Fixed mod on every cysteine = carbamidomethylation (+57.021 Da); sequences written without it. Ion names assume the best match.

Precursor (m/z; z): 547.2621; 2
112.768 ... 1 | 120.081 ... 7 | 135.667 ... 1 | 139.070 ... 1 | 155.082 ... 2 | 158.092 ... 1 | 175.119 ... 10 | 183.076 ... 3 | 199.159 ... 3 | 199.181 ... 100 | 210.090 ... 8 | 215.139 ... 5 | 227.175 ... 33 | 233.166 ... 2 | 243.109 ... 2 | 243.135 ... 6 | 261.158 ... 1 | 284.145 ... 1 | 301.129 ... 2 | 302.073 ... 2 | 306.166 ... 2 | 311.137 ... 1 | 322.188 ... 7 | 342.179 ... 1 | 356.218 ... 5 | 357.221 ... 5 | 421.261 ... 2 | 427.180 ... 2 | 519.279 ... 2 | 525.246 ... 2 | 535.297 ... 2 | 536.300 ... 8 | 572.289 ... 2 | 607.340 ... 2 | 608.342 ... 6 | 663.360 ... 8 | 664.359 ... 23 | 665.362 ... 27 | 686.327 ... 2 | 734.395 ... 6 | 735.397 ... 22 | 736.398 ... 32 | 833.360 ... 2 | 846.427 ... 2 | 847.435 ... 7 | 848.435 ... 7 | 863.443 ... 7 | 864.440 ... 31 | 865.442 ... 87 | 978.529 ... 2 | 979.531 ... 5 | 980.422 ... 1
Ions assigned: immonium F at 120.081 | y1-NH3 at 158.092 | y1 at 175.119 | a2 at 233.166 | b2 at 261.158 | y2 at 322.188 | y4 at 572.289 | y5 at 686.327 | y6 at 833.360 | y7 at 980.422
Proposed peptide: IFM(+15.99)NSYFR - 90%
Mass error: +3.1 ppm
Share of listed intensity explained: 7%
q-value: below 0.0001
From protein: Glycerol-3-phosphate dehydrogenase [NAD(P)+] (gpsA, A0A3S6QMS8)
Residues: 172-179
Species: Liquorilactobacillus hordei
Neutral mass: 1092.510 Da

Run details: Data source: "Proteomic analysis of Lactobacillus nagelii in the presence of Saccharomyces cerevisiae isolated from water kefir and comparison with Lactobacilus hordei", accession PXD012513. Sample details: organism: Liquorilactobacillus hordei; strain: TMW 1.1822; material: whole culture cells; treatment: none (single culture); time: 10 hour; medium: water kefir medium. Enzyme: trypsin. Acquisition details: instrument Q Exactive HF, fragmentation HCD.